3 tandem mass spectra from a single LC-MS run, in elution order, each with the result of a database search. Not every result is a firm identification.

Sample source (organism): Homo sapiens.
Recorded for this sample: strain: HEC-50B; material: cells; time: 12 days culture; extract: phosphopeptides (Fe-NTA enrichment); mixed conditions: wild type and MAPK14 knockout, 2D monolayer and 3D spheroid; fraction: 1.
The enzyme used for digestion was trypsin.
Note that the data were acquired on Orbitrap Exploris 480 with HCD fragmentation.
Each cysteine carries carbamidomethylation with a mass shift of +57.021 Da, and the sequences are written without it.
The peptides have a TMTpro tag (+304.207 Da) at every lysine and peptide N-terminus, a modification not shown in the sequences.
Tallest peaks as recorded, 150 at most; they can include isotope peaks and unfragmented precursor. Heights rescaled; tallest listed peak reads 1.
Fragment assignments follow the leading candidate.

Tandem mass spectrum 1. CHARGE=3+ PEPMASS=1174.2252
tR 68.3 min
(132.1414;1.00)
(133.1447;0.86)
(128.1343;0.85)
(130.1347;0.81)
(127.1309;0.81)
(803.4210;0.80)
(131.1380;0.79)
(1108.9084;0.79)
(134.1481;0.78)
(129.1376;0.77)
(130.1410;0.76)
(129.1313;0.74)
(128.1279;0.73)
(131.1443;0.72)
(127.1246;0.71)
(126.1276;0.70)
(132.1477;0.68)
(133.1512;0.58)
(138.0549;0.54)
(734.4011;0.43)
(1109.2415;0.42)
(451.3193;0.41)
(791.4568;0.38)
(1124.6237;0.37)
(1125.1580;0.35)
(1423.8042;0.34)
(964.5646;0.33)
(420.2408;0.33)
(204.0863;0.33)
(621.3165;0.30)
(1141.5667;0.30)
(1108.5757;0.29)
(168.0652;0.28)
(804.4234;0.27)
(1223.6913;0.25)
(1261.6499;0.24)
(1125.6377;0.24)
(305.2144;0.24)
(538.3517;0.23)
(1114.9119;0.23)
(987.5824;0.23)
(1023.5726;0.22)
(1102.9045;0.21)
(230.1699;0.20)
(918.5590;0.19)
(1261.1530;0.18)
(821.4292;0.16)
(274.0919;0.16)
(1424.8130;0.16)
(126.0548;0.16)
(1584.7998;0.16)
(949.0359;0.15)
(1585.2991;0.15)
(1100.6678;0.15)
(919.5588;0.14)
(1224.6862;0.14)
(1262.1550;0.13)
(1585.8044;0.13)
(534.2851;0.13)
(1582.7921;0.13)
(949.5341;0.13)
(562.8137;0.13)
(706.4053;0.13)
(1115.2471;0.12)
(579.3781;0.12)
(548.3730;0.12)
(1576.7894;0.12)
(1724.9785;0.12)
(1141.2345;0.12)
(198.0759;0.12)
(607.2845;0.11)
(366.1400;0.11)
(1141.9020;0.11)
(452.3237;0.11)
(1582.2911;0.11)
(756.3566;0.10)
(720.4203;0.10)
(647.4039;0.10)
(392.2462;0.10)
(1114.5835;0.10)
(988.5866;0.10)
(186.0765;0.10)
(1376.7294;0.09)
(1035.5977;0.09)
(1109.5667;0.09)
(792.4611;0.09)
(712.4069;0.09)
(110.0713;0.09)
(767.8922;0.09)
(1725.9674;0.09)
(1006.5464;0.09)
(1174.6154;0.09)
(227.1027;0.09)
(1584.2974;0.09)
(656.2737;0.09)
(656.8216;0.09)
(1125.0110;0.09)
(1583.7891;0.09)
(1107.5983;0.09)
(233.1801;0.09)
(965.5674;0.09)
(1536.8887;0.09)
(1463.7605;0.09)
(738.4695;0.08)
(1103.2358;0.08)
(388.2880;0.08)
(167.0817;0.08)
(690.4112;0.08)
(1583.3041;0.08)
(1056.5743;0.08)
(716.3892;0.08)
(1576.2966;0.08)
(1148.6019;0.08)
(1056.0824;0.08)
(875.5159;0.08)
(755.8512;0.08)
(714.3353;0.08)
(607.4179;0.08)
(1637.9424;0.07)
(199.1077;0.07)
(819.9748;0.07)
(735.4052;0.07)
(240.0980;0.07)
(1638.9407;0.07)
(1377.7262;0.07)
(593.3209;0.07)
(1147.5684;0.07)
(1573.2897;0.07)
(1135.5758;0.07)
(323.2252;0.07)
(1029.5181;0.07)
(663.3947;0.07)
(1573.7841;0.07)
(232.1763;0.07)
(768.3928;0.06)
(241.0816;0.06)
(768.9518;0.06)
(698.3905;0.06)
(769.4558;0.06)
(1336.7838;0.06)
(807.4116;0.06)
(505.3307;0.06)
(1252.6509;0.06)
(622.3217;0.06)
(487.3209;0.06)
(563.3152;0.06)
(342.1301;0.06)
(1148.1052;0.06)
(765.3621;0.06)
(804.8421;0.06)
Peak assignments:
* 451.3193 = y1 +K
* 607.4179 = y2 +R
* 1023.5726 = y6
* 1124.6237 = y7 +T
* 562.8137 = y7(2+)
* 1223.6913 = y8 +V
* 1336.7838 = y9 +L
* 1423.8042 = y10 +S
* 712.4069 = y10(2+)
* 1536.8887 = y11 +I
* 768.9518 = y11(2+)
* 1637.9424 = y12 +T
* 1724.9785 = y13 +S
* 949.0359 = y15(2+) +TA
* 1006.5464 = y16(2+) +D
* 1056.0824 = y17(2+) +V
* 420.2408 = b1 +D
* 534.2851 = b2 +N
* 621.3165 = b3 +S
* 734.4011 = b4 +I
* 1107.5983 = y7-NH3
* 1148.1052 = y19-H3PO4(2+)
* 1261.1530 = y21-H3PO4(2+)
* 716.3892 = b4-H2O
* 803.4210 = b5-H3PO4
* 1029.5181 = b7-H3PO4
* 392.2462 = a1
* 593.3209 = a3
* 706.4053 = a4
* 1141.2345 = p-H3PO4(3+)
* 305.2144 = whole tag
* 126.1276 = tag reporter
* 127.1246 = tag reporter
* 127.1309 = tag reporter
* 128.1279 = tag reporter
* 128.1343 = tag reporter
* 129.1313 = tag reporter
* 129.1376 = tag reporter
* 130.1347 = tag reporter
* 130.1410 = tag reporter
* 131.1380 = tag reporter
* 131.1443 = tag reporter
* 132.1414 = tag reporter
* 132.1477 = tag reporter
* 133.1447 = tag reporter
* 133.1512 = tag reporter
* 134.1481 = tag reporter
* 452.3237 = y1 M+1
* 563.3152 = y7(2+) M+1
* 622.3217 = b3 M+1
* 735.4052 = b4 M+1
* 769.4558 = y11(2+) M+1
* 804.4234 = b5-H3PO4 M+1
* 949.5341 = y15(2+) M+1
* 1141.5667 = p-H3PO4(3+) M+1
* 1141.9020 = p-H3PO4(3+) M+2
* 1148.6019 = y19-H3PO4(2+) M+1
* 1224.6862 = y8 M+1
* 1261.6499 = y21-H3PO4(2+) M+1
* 1262.1550 = y21-H3PO4(2+) M+2
* 1424.8130 = y10 M+1
* 1638.9407 = y12 M+1
* 1725.9674 = y13 M+1
ID: DNSIS[+79.9663]PES[+79.9663]DVDTASTISLVTGETERK isolated at M+1 (almost certain)

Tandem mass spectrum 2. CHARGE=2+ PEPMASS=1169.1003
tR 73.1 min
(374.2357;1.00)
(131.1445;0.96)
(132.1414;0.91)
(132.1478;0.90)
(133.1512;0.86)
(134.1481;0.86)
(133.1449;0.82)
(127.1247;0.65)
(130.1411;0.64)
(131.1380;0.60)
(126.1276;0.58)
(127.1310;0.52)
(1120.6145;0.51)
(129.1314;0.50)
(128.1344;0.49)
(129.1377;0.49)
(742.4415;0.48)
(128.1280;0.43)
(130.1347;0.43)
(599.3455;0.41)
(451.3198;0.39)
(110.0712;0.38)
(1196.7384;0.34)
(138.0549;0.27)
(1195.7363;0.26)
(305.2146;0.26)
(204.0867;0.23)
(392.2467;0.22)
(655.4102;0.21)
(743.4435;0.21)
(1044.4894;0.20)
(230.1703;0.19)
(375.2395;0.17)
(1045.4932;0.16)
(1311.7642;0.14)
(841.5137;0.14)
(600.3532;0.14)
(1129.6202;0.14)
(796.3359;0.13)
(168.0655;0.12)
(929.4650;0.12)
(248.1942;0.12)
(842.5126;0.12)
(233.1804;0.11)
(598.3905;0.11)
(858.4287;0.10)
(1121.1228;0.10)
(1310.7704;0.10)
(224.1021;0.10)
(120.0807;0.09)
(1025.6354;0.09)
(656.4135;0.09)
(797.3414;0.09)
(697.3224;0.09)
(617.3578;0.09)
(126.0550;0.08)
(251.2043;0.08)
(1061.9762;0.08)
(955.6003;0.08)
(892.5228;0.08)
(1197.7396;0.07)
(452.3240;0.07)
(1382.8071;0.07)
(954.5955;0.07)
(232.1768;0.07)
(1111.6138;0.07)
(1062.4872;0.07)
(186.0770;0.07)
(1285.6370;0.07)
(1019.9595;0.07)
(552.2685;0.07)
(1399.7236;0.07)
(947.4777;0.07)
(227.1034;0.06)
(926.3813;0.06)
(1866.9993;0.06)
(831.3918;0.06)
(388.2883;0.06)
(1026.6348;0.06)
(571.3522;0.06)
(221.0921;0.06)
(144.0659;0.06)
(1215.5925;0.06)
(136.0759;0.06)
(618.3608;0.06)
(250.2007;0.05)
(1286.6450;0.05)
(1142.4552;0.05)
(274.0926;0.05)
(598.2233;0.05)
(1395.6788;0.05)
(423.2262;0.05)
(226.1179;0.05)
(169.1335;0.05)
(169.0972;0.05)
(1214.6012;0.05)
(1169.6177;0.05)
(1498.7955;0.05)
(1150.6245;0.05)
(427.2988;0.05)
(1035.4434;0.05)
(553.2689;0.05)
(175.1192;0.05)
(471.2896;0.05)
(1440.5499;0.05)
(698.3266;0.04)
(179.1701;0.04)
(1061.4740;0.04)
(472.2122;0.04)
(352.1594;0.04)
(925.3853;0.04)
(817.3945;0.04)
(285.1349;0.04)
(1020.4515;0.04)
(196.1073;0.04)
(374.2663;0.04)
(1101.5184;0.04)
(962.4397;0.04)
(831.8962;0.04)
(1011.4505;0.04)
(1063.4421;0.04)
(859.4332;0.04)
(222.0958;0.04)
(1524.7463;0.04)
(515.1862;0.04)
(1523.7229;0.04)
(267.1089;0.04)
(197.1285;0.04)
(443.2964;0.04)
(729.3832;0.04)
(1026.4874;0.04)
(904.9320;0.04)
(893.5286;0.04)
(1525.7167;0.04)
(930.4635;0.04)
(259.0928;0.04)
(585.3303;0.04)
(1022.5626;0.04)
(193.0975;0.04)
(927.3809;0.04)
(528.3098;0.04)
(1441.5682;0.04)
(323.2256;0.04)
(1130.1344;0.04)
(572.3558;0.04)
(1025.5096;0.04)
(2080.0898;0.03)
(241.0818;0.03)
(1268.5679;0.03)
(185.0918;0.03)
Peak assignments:
* 451.3198 = y1 +K
* 598.3905 = y2 +F
* 655.4102 = y3 +G
* 742.4415 = y4 +S
* 841.5137 = y5 +V
* 954.5955 = y6 +L
* 1025.6354 = y7 +A
* 1195.7363 = y9 +GL
* 1310.7704 = y10 +N[+0.9840]
* 392.2467 = b1 +S
* 471.2896 = b2-H2O
* 528.3098 = b3-H2O
* 585.3303 = b4-H2O
* 729.3832 = b6-H3PO4
* 858.4287 = b7-H3PO4
* 929.4650 = b8-H3PO4
* 1044.4894 = b9-H3PO4
* 1101.5184 = b10-H3PO4
* 1214.6012 = b11-H3PO4
* 1285.6370 = b12-H3PO4
* 120.0807 = imm(F)
* 305.2146 = whole tag
* 126.1276 = tag reporter
* 127.1247 = tag reporter
* 127.1310 = tag reporter
* 128.1280 = tag reporter
* 128.1344 = tag reporter
* 129.1314 = tag reporter
* 129.1377 = tag reporter
* 130.1347 = tag reporter
* 130.1411 = tag reporter
* 131.1380 = tag reporter
* 131.1445 = tag reporter
* 132.1414 = tag reporter
* 132.1478 = tag reporter
* 133.1449 = tag reporter
* 133.1512 = tag reporter
* 134.1481 = tag reporter
* 452.3240 = y1 M+1
* 656.4135 = y3 M+1
* 743.4435 = y4 M+1
* 842.5126 = y5 M+1
* 859.4332 = b7-H3PO4 M+1
* 930.4635 = b8-H3PO4 M+1
* 955.6003 = y6 M+1
* 1026.6348 = y7 M+1
* 1045.4932 = b9-H3PO4 M+1
* 1196.7384 = y9 M+1
* 1197.7396 = y9 M+2
* 1286.6450 = b12-H3PO4 M+1
* 1311.7642 = y10 M+1
ID: SPGGGS[+79.9663]EAN[+0.9840]GLALVSGFK (highly likely)

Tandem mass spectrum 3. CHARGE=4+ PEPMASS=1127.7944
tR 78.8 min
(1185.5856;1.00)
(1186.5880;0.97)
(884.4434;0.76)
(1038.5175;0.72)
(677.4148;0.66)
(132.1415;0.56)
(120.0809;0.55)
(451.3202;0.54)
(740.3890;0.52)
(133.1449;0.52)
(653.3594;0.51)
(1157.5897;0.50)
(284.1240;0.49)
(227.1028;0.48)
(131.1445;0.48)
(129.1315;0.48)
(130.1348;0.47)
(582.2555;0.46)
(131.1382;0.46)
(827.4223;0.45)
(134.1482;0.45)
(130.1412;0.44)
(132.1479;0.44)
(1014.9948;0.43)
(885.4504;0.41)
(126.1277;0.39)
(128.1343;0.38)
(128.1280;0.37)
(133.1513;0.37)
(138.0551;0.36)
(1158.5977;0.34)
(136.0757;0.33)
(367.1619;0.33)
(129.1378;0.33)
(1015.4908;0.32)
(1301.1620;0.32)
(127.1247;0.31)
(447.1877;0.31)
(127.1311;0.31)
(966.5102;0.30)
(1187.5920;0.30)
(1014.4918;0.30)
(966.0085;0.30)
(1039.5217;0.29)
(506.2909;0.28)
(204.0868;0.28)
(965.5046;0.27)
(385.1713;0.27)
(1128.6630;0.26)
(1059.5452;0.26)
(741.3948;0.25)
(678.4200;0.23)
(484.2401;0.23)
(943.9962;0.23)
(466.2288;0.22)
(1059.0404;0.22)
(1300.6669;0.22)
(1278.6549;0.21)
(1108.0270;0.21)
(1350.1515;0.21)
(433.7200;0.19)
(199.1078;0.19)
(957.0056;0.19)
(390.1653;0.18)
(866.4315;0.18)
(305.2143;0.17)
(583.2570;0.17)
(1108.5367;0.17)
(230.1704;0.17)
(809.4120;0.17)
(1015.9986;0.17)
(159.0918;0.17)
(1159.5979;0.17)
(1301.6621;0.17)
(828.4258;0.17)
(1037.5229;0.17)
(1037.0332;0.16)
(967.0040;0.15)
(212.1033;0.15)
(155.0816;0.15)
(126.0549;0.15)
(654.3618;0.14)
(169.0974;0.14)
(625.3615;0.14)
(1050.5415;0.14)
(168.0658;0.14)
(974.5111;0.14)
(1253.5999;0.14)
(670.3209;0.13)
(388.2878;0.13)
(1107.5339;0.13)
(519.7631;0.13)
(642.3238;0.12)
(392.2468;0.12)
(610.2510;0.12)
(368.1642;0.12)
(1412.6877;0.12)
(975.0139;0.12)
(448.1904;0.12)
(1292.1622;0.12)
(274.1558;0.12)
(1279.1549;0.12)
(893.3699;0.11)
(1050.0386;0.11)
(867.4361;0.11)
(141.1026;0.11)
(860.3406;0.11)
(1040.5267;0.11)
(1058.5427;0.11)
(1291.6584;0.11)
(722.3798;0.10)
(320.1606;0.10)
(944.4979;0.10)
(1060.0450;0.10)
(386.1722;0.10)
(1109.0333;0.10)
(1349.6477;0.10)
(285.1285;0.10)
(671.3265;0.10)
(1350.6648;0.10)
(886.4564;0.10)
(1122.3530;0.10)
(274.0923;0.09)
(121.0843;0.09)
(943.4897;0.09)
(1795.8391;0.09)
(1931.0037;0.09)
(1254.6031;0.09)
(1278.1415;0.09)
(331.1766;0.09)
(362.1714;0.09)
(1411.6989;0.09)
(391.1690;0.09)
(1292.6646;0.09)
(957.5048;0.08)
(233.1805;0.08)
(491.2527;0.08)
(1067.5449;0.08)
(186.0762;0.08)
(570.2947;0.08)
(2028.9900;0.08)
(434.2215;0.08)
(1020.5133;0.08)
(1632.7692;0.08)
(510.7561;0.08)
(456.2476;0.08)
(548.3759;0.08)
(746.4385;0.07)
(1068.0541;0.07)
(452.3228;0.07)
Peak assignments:
* 451.3202 = y1 +K
* 677.4148 = y3 +PE
* 491.2527 = y10(3+)
* 392.2468 = b1 +S
* 506.2909 = b2 +N
* 653.3594 = b3 +F
* 740.3890 = b4 +S
* 827.4223 = b5 +S
* 884.4434 = b6 +G
* 1038.5175 = b8 +PG
* 1185.5856 = b9 +F
* 746.4385 = y4-H3PO4
* 722.3798 = b4-H2O
* 809.4120 = b5-H2O
* 866.4315 = b6-H2O
* 1020.5133 = b8-H2O
* 625.3615 = a3
* 1157.5897 = a9
* 212.1033 = GPG internal
* 284.1240 = PAD internal
* 385.1713 = PADT internal
* 390.1653 = PEY internal
* 447.1877 = PEYG internal
* 484.2401 = PADTV internal
* 610.2510 = PEYGY internal
* 670.3209 = PADTVW internal
* 120.0809 = imm(F)
* 136.0757 = imm(Y)
* 159.0918 = imm(W)
* 305.2143 = whole tag
* 126.1277 = tag reporter
* 127.1247 = tag reporter
* 127.1311 = tag reporter
* 128.1280 = tag reporter
* 128.1343 = tag reporter
* 129.1315 = tag reporter
* 129.1378 = tag reporter
* 130.1348 = tag reporter
* 130.1412 = tag reporter
* 131.1382 = tag reporter
* 131.1445 = tag reporter
* 132.1415 = tag reporter
* 132.1479 = tag reporter
* 133.1449 = tag reporter
* 133.1513 = tag reporter
* 134.1482 = tag reporter
* 121.0843 = imm(F) M+1
* 285.1285 = PAD internal M+1
* 386.1722 = PADT internal M+1
* 391.1690 = PEY internal M+1
* 448.1904 = PEYG internal M+1
* 452.3228 = y1 M+1
* 654.3618 = b3 M+1
* 671.3265 = PADTVW internal M+1
* 678.4200 = y3 M+1
* 741.3948 = b4 M+1
* 828.4258 = b5 M+1
* 867.4361 = b6-H2O M+1
* 885.4504 = b6 M+1
* 886.4564 = b6 M+2
* 1039.5217 = b8 M+1
* 1040.5267 = b8 M+2
* 1158.5977 = a9 M+1
* 1159.5979 = a9 M+2
* 1186.5880 = b9 M+1
* 1187.5920 = b9 M+2
ID: SNFSSGPGFPEYGYPADTVWPAM[+15.9949]EQVSSRPTS[+79.9663]PEK isolated at M+1 (about even); SNFSSGPGFP[+15.9949]EYGYPADTVWPAMEQVSSRPT[+79.9663]SPEK isolated at M+1 (less likely); SNFSSGPGFPEYGYP[+15.9949]ADTVWPAMEQVSSRPT[+79.9663]SPEK isolated at M+1 (less likely); SNFSSGPGFPEYGYPADTVW[+15.9949]PAMEQVSSRPT[+79.9663]SPEK isolated at M+1 (less likely)